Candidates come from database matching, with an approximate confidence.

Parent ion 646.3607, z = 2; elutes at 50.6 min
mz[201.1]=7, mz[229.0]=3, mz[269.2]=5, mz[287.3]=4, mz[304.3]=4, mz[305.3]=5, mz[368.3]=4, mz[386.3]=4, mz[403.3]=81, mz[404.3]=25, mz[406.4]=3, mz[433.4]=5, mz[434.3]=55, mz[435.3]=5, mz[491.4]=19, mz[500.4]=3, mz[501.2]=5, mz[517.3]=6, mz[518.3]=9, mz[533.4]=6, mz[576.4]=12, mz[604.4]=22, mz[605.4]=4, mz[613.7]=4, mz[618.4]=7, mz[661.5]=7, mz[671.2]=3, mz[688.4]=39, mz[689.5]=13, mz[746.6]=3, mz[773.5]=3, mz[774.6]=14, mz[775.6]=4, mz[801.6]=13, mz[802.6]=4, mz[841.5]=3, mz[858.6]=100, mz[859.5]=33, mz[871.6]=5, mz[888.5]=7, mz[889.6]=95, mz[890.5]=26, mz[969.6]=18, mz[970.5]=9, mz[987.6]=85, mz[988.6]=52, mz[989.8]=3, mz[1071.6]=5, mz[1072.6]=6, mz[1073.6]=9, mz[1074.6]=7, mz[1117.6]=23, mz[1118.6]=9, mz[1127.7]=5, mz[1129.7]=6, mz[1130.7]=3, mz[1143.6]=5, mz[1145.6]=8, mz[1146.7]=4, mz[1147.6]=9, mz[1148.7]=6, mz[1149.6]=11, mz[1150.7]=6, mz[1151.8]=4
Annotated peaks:
y(2): 304.3
y(3): 403.3
y(4): 518.3
y(6): 688.4
y(7): 801.6
y(8): 858.6
b(1): 434.3
b(2): 491.4
b(3): 604.4
b(4): 661.5
b(5): 774.6
b(6): 889.6
b(8): 1117.6
y(2)-NH3: 287.3
y(3)-NH3: 386.3
y(4)-H2O: 500.4
y(4)-NH3: 501.2
y(8)-NH3: 841.5
b(6)-H2O: 871.6
a(1): 406.4
a(3): 576.4
y(3) iso1: 404.3
b(1) iso1: 435.3
b(3) iso1: 605.4
y(6) iso1: 689.5
b(5) iso1: 775.6
y(7) iso1: 802.6
y(8) iso1: 859.5
b(6) iso1: 890.5
b(8) iso1: 1118.6
Suggested sequence: (itraq8)-EGLGLDVER (near certain)
Modified residues: an iTRAQ 8-plex tag on the N-terminus
Molecular formula: C48[13C]7H94N15[15N]O19
Calculated mass: 1290.7086 Da
Precursor error: -1.4 ppm
Backbone bonds with an ion: 8 of 8
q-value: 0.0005

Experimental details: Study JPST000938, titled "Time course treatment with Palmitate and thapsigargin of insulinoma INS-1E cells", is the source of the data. This one is from Rattus rattus. The sample: material: INS-1E insulinoma cells; strain: INS-1E. Digested with trypsin. Setup: LTQ Orbitrap Velos, CID. MS2 resolution: low (0.5 m/z tolerance).